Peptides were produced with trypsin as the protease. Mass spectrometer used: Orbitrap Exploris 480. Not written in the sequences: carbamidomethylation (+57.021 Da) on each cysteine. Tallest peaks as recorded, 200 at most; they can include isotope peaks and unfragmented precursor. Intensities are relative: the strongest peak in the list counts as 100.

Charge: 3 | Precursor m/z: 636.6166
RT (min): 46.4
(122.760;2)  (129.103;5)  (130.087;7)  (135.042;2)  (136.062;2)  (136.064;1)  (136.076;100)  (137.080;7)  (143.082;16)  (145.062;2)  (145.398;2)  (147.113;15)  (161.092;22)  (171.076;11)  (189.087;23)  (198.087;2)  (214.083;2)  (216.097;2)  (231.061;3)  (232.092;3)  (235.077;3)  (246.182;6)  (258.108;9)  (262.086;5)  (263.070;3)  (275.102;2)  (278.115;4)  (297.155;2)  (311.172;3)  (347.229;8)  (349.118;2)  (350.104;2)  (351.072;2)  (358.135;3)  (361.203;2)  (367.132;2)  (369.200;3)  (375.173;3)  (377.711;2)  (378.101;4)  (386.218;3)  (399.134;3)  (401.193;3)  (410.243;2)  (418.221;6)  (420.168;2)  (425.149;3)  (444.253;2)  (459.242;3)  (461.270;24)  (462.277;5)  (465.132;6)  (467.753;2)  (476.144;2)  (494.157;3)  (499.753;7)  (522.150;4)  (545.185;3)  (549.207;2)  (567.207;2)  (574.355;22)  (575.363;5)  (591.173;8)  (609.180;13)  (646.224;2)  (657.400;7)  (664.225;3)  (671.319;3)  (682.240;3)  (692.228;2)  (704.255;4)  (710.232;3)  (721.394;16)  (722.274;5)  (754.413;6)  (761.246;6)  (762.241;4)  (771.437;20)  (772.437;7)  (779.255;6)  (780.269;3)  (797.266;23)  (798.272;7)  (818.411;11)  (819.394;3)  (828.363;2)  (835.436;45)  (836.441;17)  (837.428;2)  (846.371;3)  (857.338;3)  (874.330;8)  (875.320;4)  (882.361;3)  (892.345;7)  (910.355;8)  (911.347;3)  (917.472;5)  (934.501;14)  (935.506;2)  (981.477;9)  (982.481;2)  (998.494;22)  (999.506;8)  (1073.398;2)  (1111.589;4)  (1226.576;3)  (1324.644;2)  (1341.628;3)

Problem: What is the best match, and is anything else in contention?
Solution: STSGSM[Oxidation]DDLYNM[Oxidation]INTVK
Probability: 99%

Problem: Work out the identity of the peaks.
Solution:
147.113	y1
246.182	y2
347.229	y3
461.270	y4
574.355	y5
721.394	y6
361.203	y6 2+
835.436	y7
418.221	y7 2+
998.494	y8
499.753	y8 2+
1111.589	y9
1341.628	y11
671.319	y11 2+
189.087	b2
420.168	b5
567.207	b6
682.240	b7
797.266	b8
910.355	b9
1073.398	b10
129.103	y1-H2O
130.087	y1-NH3
444.253	y4-NH3
771.437	y7-CH4SO
818.411	y7-NH3
934.501	y8-CH4SO
981.477	y8-NH3
467.753	y8-CH4SO 2+
171.076	b2-H2O
258.108	b3-H2O
549.207	b6-H2O
664.225	b7-H2O
779.255	b8-H2O
892.345	b9-H2O
161.092	a2
145.062	int. SG
198.087	int. NT-H2O
214.083	int. SGS-H2O
216.097	int. NT
231.061	int. DD
232.092	int. SGS
235.077	int. SM[Oxidation]
262.086	int. NM[Oxidation]
263.070	int. M[Oxidation]D
278.115	int. YN
350.104	int. SM[Oxidation]D
375.173	int. NM[Oxidation]I
425.149	int. YNM[Oxidation]
465.132	int. SM[Oxidation]DD
136.076	Imm-Y
137.080	Imm-Y iso1
462.277	y4 iso1
575.363	y5 iso1
772.437	y7-CH4SO iso1
798.272	b8 iso1
836.441	y7 iso1
935.506	y8-CH4SO iso1
982.481	y8-NH3 iso1
999.506	y8 iso1

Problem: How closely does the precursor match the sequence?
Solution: Theoretical m/z = 636.6169, thus error = -0.5 ppm.

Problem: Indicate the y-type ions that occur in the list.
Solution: y1, y2, y3, y4, y5, y6, y7, y8, y9 and y11.